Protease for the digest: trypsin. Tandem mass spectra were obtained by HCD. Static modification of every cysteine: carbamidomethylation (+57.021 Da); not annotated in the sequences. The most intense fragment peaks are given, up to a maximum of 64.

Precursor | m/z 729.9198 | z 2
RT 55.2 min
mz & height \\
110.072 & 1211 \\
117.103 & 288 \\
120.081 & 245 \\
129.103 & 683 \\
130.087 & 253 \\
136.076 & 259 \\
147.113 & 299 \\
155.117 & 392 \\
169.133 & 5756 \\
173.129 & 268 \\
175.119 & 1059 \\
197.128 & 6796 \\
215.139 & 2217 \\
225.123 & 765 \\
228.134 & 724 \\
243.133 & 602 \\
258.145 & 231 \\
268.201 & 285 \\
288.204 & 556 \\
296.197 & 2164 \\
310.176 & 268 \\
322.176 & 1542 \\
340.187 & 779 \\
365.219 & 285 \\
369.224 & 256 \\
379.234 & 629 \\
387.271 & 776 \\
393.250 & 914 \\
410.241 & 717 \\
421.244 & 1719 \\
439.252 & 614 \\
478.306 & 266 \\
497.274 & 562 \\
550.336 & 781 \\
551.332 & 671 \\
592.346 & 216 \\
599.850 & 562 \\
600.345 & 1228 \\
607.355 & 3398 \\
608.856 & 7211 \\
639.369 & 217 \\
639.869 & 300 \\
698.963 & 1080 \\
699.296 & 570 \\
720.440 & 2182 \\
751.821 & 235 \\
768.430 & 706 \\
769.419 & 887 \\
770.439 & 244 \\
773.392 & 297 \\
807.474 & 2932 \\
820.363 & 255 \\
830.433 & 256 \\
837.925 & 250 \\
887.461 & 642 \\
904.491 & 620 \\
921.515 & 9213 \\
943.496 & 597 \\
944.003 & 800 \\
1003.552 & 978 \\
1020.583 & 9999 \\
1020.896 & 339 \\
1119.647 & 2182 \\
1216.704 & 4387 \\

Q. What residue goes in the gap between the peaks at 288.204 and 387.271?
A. With a residue mass of 99.068, valine (V) matches the gap of 99.067.

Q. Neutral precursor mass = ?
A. 1457.825 Da, the result of (m/z minus 1.00728) times 2.

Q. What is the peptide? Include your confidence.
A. (ac)-SLPVVNSIGYVLR (0.99)

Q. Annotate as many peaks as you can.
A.
  175.119 y1
  288.204 y2
  387.271 y3
  550.336 y4
  607.355 y5
  720.440 y6
  807.474 y7
  921.515 y8
  1020.583 y9
  1119.647 y10
  1216.704 y11
  608.856 y11++
  243.133 b2
  340.187 b3
  439.252 b4
  904.491 y8-NH3
  1003.552 y9-NH3
  599.850 y11-H2O++
  600.345 y11-NH3++
  225.123 b2-H2O
  322.176 b3-H2O
  421.244 b4-H2O
  215.139 a2
  169.133 internal PV-CO
  197.128 internal PV
  258.145 internal SIG
  296.197 internal PVV
  410.241 internal PVVN
  497.274 internal PVVNS
  136.076 Y immonium

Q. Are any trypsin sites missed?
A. No, none.

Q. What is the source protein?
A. Sex comb on midleg-like protein 4 (SCML4, Q8N228), residues 175 to 187.